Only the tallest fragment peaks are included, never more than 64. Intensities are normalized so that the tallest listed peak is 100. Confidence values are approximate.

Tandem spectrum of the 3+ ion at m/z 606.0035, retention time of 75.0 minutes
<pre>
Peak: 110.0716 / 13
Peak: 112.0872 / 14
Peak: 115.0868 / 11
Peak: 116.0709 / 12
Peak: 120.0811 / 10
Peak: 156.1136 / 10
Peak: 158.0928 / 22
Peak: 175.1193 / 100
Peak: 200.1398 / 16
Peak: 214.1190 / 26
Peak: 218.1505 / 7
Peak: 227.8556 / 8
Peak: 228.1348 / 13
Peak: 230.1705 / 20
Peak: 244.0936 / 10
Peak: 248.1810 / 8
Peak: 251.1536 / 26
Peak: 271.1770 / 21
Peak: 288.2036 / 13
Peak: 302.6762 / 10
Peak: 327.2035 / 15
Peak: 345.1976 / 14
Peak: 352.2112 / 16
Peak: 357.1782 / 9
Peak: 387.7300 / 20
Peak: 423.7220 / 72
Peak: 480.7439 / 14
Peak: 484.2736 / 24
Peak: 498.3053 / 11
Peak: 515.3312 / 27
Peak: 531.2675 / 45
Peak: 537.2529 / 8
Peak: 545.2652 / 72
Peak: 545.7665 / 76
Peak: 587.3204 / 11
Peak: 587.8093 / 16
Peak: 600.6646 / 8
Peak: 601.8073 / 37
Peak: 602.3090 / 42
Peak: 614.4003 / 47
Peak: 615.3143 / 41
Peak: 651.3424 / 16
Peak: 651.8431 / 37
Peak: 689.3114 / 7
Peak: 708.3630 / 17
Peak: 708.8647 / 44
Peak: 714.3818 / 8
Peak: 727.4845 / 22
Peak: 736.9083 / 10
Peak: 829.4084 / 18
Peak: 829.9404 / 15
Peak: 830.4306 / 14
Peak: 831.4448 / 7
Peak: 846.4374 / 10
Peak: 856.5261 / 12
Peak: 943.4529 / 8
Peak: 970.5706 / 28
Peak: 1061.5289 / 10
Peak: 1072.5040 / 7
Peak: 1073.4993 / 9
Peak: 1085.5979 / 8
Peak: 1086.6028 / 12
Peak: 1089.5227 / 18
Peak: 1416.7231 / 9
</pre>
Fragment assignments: 175.1193 y1 +R | 288.2036 y2 +L | 515.3312 y4 +NI | 614.4003 y5 +V | 727.4845 y6 +I | 856.5261 y7 +E | 970.5706 y8 +N | 1085.5979 y9 +D | 345.1976 b1 +[TMT6plex]-D | 251.1536 b2(2+) +R | 846.4374 b5 +MVD | 423.7220 b5(2+) | 480.7439 b6(2+) +N | 1089.5227 b7 +E | 545.2652 b7(2+) | 601.8073 b8(2+) +I | 651.3424 b9(2+) +V | 708.3630 b10(2+) +N | 158.0928 y1-17 | 271.1770 y2-17 | 498.3053 y4-17 | 484.2736 b2-17 | 615.3143 b3-17 | 714.3818 b4-17 | 829.4084 b5-17 | 943.4529 b6-17 | 1072.5040 b7-17 | 1061.5289 a7 | 200.1398 internal NI-28 | 214.1190 internal VN | 228.1348 internal NI | 244.0936 internal NE | 327.2035 internal IVN | 357.1782 internal NEI | 112.0872 R-17 immonium | 230.1705 intact tag | 545.7665 b7(2+)+i | 602.3090 b8(2+)+i
Ranking:
#1 [TMT6plex]-DRMVDNEIVNILR: near certain, 99%
Modifications: a TMT 6/10/11-plex tag on the N-terminus; Chemical formula: C74[13C]4H135N22[15N]O24S; Monoisotopic mass: 1814.9876 Da; Precursor mass error: +0.6 ppm; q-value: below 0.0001; Residues whose order the peaks leave open: M3-V4

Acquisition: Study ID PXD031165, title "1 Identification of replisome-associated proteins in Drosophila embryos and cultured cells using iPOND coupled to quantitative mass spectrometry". The biological source of the sample is Drosophila melanogaster. The sample: extract: iPOND streptavidin pull-down of EdU-labelled nascent chromatin; multiplexed conditions: EdU pulse and thymidine chase replicates. For digestion, trypsin was used. Fragmented by HCD.